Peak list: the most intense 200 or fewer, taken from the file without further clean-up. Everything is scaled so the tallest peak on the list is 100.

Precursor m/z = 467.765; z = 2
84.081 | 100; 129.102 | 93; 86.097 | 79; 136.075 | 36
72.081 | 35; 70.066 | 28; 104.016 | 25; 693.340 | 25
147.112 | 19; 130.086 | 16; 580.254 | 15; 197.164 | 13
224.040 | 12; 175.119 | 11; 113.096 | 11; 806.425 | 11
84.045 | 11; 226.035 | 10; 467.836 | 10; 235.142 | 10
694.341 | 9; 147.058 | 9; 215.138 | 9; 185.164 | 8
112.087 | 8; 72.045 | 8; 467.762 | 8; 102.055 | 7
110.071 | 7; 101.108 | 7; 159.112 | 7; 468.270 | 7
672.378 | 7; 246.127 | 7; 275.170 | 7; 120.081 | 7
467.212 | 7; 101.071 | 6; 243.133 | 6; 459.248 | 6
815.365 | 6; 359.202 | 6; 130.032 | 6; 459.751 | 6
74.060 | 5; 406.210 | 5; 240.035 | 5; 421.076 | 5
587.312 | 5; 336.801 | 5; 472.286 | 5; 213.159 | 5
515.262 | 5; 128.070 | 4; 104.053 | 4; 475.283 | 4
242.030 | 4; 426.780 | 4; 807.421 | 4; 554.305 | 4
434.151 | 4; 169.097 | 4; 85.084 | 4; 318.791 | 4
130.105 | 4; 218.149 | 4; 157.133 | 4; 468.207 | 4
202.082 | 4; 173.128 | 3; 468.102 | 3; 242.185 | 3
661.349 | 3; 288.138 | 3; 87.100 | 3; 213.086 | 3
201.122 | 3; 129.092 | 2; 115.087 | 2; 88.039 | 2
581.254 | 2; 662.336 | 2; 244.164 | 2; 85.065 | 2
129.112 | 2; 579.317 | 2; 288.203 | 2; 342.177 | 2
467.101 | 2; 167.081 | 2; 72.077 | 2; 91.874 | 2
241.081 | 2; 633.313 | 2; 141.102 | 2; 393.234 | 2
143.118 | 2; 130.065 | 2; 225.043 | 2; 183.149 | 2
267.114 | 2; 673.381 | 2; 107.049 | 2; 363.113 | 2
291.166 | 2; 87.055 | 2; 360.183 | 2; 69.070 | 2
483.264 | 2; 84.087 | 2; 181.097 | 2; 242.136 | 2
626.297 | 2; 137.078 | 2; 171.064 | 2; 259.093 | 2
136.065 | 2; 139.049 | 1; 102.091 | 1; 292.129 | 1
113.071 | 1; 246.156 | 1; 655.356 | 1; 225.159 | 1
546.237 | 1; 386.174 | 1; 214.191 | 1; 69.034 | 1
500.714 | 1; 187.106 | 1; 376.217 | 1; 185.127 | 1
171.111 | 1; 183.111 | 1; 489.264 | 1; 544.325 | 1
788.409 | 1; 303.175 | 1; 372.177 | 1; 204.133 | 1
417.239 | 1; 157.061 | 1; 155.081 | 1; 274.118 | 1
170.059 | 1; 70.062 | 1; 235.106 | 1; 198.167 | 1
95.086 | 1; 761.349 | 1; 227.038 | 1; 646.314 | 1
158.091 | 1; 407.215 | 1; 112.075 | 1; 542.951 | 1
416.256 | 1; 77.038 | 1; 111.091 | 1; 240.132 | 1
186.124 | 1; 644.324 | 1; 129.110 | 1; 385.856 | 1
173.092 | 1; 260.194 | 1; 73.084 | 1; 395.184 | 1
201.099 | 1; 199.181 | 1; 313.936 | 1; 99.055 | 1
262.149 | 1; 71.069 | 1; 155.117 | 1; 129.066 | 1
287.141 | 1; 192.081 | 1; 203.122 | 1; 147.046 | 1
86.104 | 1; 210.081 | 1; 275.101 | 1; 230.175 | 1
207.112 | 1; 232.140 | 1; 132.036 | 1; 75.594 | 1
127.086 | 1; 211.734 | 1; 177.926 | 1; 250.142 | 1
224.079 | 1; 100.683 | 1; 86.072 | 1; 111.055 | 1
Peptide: KIIC(pam)MGAK - 99%
Mods: propionamide on C4
Elemental formula: C40H75N11O10S2
Calculated monoisotopic mass: 933.5140 Da
Share of listed intensity explained: 43%
Bonds covered: 7 of 7
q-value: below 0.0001
From protein: Gamma-glutamylcyclotransferase (GGCT, O75223)
Position in protein: 141-148
Order taken from the database: none
Peak labels: 84.081 Imm-K-NH3; 129.102 y1-H2O; 86.097 Imm-L/I; 693.340 y6; 147.112 y1; 130.086 y1-NH3; 580.254 y5; 806.425 y7; 694.341 y6 M+1; 467.762 parent 2+; 101.108 a1; 275.170 y3; 459.248 parent-NH3 2+; 459.751 parent-NH3 2+ M+1; 406.210 y4; 104.053 Imm-M; 807.421 y7 M+1; 434.151 internal C(pam)MGA; 85.084 Imm-K-NH3 M+1; 218.149 y2; 242.185 b2; 87.100 Imm-L/I M+1; 201.122 y2-NH3; 581.254 y5 M+1; 363.113 internal C(pam)MG; 225.159 b2-NH3; 214.191 a2; 788.409 b7; 407.215 y4 M+1

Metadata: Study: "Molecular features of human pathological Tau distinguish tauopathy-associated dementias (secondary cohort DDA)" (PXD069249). The sample was sourced from Homo sapiens. The sample: material: brain tissue, Brodmann area 39; extract: sarkosyl-insoluble fraction; clinical group: Pick's disease. Digestion protease: trypsin. Spectra were recorded on Q Exactive HF using HCD fragmentation.